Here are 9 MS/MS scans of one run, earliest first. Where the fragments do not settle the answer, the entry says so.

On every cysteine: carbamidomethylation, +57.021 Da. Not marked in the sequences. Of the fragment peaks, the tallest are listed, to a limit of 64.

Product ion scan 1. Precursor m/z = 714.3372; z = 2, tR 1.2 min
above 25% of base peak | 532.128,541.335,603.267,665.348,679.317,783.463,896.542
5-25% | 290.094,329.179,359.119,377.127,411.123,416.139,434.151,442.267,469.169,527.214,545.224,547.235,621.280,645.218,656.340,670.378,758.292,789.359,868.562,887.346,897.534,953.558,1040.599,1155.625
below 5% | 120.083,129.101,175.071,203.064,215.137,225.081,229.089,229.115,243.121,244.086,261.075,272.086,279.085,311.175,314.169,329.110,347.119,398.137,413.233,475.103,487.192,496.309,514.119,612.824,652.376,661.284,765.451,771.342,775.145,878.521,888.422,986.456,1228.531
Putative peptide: KAELVELLGSDSS(+79.97)
Posterior probability: 0.50
Other candidates: KAELVELLGSDS(+79.97)S (0.50)
Precursor neutral mass: 1426.660 Da
Explained peaks for the first candidate: y4 = 475.103 | y5 = 532.128 | y6 = 645.218 | y7 = 758.292 | y8 = 887.346 | y11 = 1228.531 | b3 = 329.179 | b4 = 442.267 | b5 = 541.335 | b6 = 670.378 | b7 = 783.463 | b8 = 896.542 | b9 = 953.558 | b10 = 1040.599 | b11 = 1155.625 | y2-H3PO4 = 175.071 | y3-H3PO4 = 290.094 | y4-H3PO4 = 377.127 | y5-H3PO4 = 434.151 | y5-H2O = 514.119 | y6-H3PO4 = 547.235 | y8-H3PO4 = 789.359 | y9-H3PO4 = 888.422 | b3-H2O = 311.175 | b6-H2O = 652.376 | b7-H2O = 765.451 | b8-H2O = 878.521 | b12-H2O 2+ = 612.824 | a8 = 868.562 | precursor-H3PO4 2+ = 665.348 | int. SD = 203.064 | int. VE = 229.115 | int. AEL = 314.169 | int. GSDS = 347.119 | int. AELV = 413.233 | b8 isotope = 897.534

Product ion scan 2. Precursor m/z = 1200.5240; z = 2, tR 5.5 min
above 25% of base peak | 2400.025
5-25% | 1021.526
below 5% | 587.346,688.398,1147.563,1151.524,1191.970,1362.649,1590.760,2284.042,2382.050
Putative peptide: FSSSS(+79.97)SFDLTNGGSEETPFPVK
Posterior probability: 0.15
Other candidates: FSSS(+79.97)SSFDLTNGGSEETPFPVK (0.10); FS(+79.97)SSSSFDLTNGGSEETPFPVK (0.10); FSSSSS(+79.97)FDLTNGGSEETPFPVK (0.10)
Precursor neutral mass: 2399.033 Da
Explained peaks for the first candidate: y5 = 587.346 | y6 = 688.398 | y11 = 1147.563 | y13 = 1362.649 | y15 = 1590.760 | precursor-H3PO4 2+ = 1151.524 | precursor = 2400.025

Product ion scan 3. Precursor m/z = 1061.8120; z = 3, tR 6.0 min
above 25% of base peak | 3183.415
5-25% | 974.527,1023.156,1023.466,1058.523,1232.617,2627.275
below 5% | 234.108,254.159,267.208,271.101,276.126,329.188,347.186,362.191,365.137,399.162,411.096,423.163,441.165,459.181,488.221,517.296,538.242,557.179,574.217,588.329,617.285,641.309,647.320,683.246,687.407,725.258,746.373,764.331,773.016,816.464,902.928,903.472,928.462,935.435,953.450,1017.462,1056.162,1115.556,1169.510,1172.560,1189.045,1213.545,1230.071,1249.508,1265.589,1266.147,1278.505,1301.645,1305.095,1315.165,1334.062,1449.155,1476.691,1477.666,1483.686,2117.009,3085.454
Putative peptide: STSS(+79.97)NPADDIPLTEAKDEEEASEVAGLEAK
Posterior probability: 0.40
Other candidates: STS(+79.97)SNPADDIPLTEAKDEEEASEVAGLEAK (0.30); S(+79.97)TSSNPADDIPLTEAKDEEEASEVAGLEAK (0.15); ST(+79.97)SSNPADDIPLTEAKDEEEASEVAGLEAK (0.10)
Precursor neutral mass: 3182.414 Da
Explained peaks for the first candidate: y3 = 347.186 | y5 = 517.296 | y6 = 588.329 | y7 = 687.407 | y8 = 816.464 | y9 = 903.472 | y10 = 974.527 | y12 = 1232.617 | y14 = 1476.691 | y17 2+ = 902.928 | y18 2+ = 953.450 | y20 2+ = 1058.523 | y22 2+ = 1172.560 | y23 2+ = 1230.071 | y24 2+ = 1265.589 | y25 = 2627.275 | b3 = 276.126 | b5 = 557.179 | b7 = 725.258 | b12 = 1278.505 | b25 2+ = 1334.062 | b28 2+ = 1483.686 | y3-H2O = 329.188 | y25-H2O 2+ = 1305.095 | y28-H3PO4 2+ = 1449.155 | b5-H3PO4 = 459.181 | b24-H3PO4 2+ = 1249.508 | precursor-NH3 3+ = 1056.162 | precursor = 3183.415

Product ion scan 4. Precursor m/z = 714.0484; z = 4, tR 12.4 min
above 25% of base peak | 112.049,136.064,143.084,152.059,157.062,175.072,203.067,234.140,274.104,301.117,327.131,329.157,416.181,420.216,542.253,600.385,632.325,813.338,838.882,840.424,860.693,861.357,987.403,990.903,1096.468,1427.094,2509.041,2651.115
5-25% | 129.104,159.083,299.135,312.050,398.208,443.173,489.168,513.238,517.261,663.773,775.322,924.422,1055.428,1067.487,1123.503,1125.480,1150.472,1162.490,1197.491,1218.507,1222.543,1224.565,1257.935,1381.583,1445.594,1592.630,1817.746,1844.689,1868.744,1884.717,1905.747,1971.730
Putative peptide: SDAAANDVETSGEHNRPDTSS(+79.97)PDWSK
Posterior probability: 0.50
Other candidates: SDAAANDVETS(+79.97)GEHNRPDTSSPDWSK (0.10); SDAAANDVETSGEHNRPDTS(+79.97)SPDWSK (0.10); SDAAANDVETSGEHNRPDT(+79.97)SSPDWSK (0.10)
Precursor neutral mass: 2852.164 Da
Explained peaks for the first candidate: y2 = 234.140 | y3 = 420.216 | y8 = 987.403 | y17 2+ = 990.903 | y18 2+ = 1055.428 | y20 2+ = 1162.490 | y20 3+ = 775.322 | y21 3+ = 813.338 | y22 = 2509.041 | y23 3+ = 860.693 | y24 = 2651.115 | b2 = 203.067 | b3 = 274.104 | b5 = 416.181 | y1-H2O = 129.104 | y19-NH3 2+ = 1096.468 | b4-H2O = 327.131 | a2 = 175.072 | precursor 2+ = 1427.094 | int. AA = 143.084 | int. AND = 301.117

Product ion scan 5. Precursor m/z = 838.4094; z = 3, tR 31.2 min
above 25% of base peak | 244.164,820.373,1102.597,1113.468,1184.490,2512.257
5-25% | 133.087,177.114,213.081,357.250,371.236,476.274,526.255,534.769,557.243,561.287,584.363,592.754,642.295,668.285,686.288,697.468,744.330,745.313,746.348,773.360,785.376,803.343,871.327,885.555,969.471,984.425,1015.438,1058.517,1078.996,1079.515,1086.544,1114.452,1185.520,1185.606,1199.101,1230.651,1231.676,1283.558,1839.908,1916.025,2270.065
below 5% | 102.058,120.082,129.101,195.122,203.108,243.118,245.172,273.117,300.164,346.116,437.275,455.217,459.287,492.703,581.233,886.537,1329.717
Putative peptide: RTSS(+79.97)FPDIEAVQGCSTLNLLPK
Posterior probability: 0.45
Other candidates: RTS(+79.97)SFPDIEAVQGCSTLNLLPK (0.35); RT(+79.97)SSFPDIEAVQGCSTLNLLPK (0.15)
Precursor neutral mass: 2512.206 Da
Explained peaks for the first candidate: y2 = 244.164 | y3 = 357.250 | y5 = 584.363 | y6 = 697.468 | y8 = 885.555 | y10 = 1102.597 | y11 = 1230.651 | y12 = 1329.717 | b7 = 871.327 | b8 = 984.425 | b8 2+ = 492.703 | b9 = 1113.468 | b9 2+ = 557.243 | b10 = 1184.490 | b10 2+ = 592.754 | b11 = 1283.558 | b11 2+ = 642.295 | b19 2+ = 1078.996 | b20 = 2270.065 | y1-H2O = 129.101 | y20-H3PO4 2+ = 1079.515 | b5-H3PO4 = 561.287 | b7-H3PO4 = 773.360 | b10-H3PO4 = 1086.544 | b11-H3PO4 = 1185.606 | int. QGC = 346.116 | int. PDIE = 455.217 | int. PDIEA = 526.255 | Imm-E = 102.058 | Imm-F = 120.082 | y2 isotope = 245.172

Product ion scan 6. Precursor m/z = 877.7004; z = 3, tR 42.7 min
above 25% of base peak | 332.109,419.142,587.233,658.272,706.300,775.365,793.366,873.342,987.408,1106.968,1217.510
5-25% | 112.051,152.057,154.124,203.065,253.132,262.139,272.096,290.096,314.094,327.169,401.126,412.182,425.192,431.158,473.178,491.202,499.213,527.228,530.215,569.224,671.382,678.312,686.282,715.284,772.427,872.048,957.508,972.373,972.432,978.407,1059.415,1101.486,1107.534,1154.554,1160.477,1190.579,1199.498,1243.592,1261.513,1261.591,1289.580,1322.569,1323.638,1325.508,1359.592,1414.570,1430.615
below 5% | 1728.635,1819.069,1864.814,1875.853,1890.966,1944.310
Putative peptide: (+42.01)-SSDSPAAGDGGEQAAAGTSVPS(+79.97)PSYDK
Posterior probability: 0.80
Other candidates: (+42.01)-SSDSPAAGDGGEQAAAGTSVPSPS(+79.97)YDK (0.20)
Precursor neutral mass: 2630.079 Da
Explained peaks for the first candidate: y2 = 262.139 | y3 = 425.192 | y7 = 873.342 | y8 = 972.432 | y9 = 1059.415 | y9 2+ = 530.215 | y10 = 1160.477 | y11 = 1217.510 | y13 = 1359.592 | y14 = 1430.615 | y20 2+ = 987.408 | y23 2+ = 1106.968 | b3 = 332.109 | b4 = 419.142 | b6 = 587.233 | b7 = 658.272 | b8 = 715.284 | b16 = 1414.570 | y6-H3PO4 = 678.312 | y7-H3PO4 = 775.365 | y11-H2O = 1199.498 | y12-H3PO4 = 1190.579 | y13-H3PO4 = 1261.591 | y20-H3PO4 = 1875.853 | y20-H2O 2+ = 978.407 | y24-H3PO4 2+ = 1101.486 | b3-H2O = 314.094 | b4-H2O = 401.126 | b6-H2O = 569.224 | b15-H2O = 1325.508 | int. SD = 203.065 | int. SDS = 290.096 | int. SPAA = 327.169 | int. PAAGD = 412.182

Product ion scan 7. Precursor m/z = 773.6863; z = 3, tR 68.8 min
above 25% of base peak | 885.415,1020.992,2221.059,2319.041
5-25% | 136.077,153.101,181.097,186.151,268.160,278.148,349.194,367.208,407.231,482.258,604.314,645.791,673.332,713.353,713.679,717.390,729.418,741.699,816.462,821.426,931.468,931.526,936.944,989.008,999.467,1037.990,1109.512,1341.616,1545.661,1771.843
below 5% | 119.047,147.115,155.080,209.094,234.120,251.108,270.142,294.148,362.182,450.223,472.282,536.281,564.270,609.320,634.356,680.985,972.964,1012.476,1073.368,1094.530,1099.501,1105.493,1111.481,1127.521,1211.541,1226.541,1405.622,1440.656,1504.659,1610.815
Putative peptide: T(+79.97)PPATPGIVDYQNPDHELM(+15.99)K
Posterior probability: 0.99
Modifications: phosphorylation on T1 and oxidation on M19 | Backbone bonds with an ion: 15 of 19 | Precursor neutral mass: 2318.037 Da | Order not shown by the fragments: P3-A4, P6-I8, P14-D15
Explained peaks: y1 = 147.115 | y2 = 294.148 | y3 = 407.231 | y4 = 536.281 | y5 = 673.332 | y7 = 885.415 | y8 = 999.467 | y9 = 1127.521 | y9 2+ = 564.270 | y10 2+ = 645.791 | y11 = 1405.622 | y12 = 1504.659 | y15 = 1771.843 | y16 2+ = 936.944 | y18 2+ = 1020.992 | y19 3+ = 713.353 | y4-CH4SO = 472.282 | y7-CH4SO = 821.426 | y9-H2O = 1109.512 | y11-CH4SO = 1341.616 | y18-NH3 2+ = 1012.476 | b2-H3PO4 = 181.097 | b3-H3PO4 = 278.148 | b4-H3PO4 = 349.194 | b5-H3PO4 = 450.223 | b7-H3PO4 = 604.314 | b8-H3PO4 = 717.390 | b9-H3PO4 = 816.462 | b10-H3PO4 = 931.468 | b11-H3PO4 = 1094.530 | b19-H3PO4 2+ = 1037.990 | precursor = 2319.041 | int. PG = 155.080 | int. PAT = 270.142 | int. PGIVD = 482.258 | Imm-Y = 136.077 | y19 3+ isotope = 713.679

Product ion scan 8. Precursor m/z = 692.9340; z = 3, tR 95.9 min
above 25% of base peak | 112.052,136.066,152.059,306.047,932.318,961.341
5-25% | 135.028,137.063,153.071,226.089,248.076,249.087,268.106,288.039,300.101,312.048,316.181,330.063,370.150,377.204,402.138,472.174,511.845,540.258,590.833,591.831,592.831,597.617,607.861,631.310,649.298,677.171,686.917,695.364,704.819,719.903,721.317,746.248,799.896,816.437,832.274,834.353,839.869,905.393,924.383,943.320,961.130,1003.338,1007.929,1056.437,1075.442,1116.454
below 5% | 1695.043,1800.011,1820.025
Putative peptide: ENSRDDDELADASDS(+79.97)ETK
Posterior probability: 0.35
Other candidates: ENSRDDDELADAS(+79.97)DSETK (0.35); ENSRDDDELADASDSET(+79.97)K (0.20)
Precursor neutral mass: 2075.780 Da
Explained peaks for the first candidate: y3 = 377.204 | y6 = 746.248 | y8 = 932.318 | y9 = 1003.338 | y10 = 1116.454 | b7 = 832.274 | b8 = 961.341 | y8-H3PO4 = 834.353 | y9-H3PO4 = 905.393 | b2-H2O = 226.089 | b8-H2O = 943.320 | b8-H2O 2+ = 472.174 | b9-H2O = 1056.437 | precursor-H2O 3+ = 686.917

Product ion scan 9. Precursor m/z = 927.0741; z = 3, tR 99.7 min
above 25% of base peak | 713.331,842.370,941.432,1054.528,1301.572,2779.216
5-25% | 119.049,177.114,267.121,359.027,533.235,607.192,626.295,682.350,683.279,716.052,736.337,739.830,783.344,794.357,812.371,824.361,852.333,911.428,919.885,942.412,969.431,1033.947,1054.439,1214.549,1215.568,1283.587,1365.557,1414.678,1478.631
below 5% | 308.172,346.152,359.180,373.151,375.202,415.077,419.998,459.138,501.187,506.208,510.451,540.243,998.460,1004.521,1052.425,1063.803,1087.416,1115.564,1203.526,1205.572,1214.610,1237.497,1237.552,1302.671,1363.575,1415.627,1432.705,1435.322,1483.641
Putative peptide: TTS(+79.97)PNRDPSSNQISCLVESSYNSR
Posterior probability: 0.60
Other candidates: TT(+79.97)SPNRDPSSNQISCLVESSYNSR (0.15); T(+79.97)TSPNRDPSSNQISCLVESSYNSR (0.15)
Precursor neutral mass: 2778.200 Da
Explained peaks for the first candidate: y5 = 626.295 | y6 = 713.331 | y7 = 842.370 | y8 = 941.432 | y9 = 1054.528 | y10 = 1214.549 | y11 = 1301.572 | y12 = 1414.678 | y21 2+ = 1205.572 | b7 = 852.333 | b11 = 1237.497 | b12 = 1365.557 | b12 2+ = 683.279 | b13 = 1478.631 | b13 2+ = 739.830 | b14 2+ = 783.344 | b16 2+ = 919.885 | b17 2+ = 969.431 | b18 2+ = 1033.947 | y7-H2O = 824.361 | y11-H2O = 1283.587 | precursor = 2779.216 | y10 isotope = 1215.568

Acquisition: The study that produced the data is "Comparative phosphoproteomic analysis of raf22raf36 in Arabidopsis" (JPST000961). Sample organism: Arabidopsis thaliana. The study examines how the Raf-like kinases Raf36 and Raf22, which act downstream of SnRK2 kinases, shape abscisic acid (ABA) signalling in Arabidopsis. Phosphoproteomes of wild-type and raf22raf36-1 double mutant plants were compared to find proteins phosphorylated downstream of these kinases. Enzyme: trypsin. The measurements were made on TripleTOF 5600.